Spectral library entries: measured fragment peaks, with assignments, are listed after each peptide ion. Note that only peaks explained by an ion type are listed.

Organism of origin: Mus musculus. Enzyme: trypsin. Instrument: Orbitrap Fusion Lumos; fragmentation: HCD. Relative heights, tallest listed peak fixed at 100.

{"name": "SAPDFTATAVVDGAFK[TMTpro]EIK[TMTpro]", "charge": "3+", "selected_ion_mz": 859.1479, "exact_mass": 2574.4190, "mz_array": [120.081, 173.092, 185.092, 213.087, 305.214, 353.146, 360.155, 451.320, 461.202, 500.214, 532.240, 564.404, 636.913, 693.447, 700.942, 758.456, 807.990, 857.524, 893.044, 943.567, 979.089, 979.588], "intensity_array": [10, 8, 16, 100, 20, 8, 39, 47, 16, 8, 13, 22, 17, 17, 52, 30, 42, 30, 17, 19, 10, 13], "assignment": ["immonium F", "TA internal", "PD-CO internal", "PD internal", "intact tag", "b4-H2O", "PDF internal", "y1", "PDFT internal", "b5-H2O", "PDFTA internal", "y2", "y5 2+", "y3", "y7 2+", "y8 2+", "y9 2+", "y10 2+", "y11 2+", "y12 2+", "y13 2+", "y13 2+ isotope"]}
Confidence: high, 99%

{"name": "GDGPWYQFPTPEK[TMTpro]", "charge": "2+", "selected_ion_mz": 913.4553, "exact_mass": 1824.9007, "mz_array": [120.081, 136.076, 155.081, 159.092, 256.145, 284.140, 292.130, 305.215, 341.161, 451.321, 485.217, 513.211, 677.416, 778.463, 875.518, 1022.584, 1133.624], "intensity_array": [21, 9, 8, 9, 12, 16, 7, 15, 14, 60, 10, 7, 100, 12, 62, 20, 7], "assignment": ["immonium F", "immonium Y", "GP internal", "immonium W", "PW-CO internal", "PW internal", "YQ internal", "intact tag", "GPW internal", "y1", "a5", "b5", "y3", "y4", "y5", "y6", "y7-NH3"]}
Confidence: high, 99%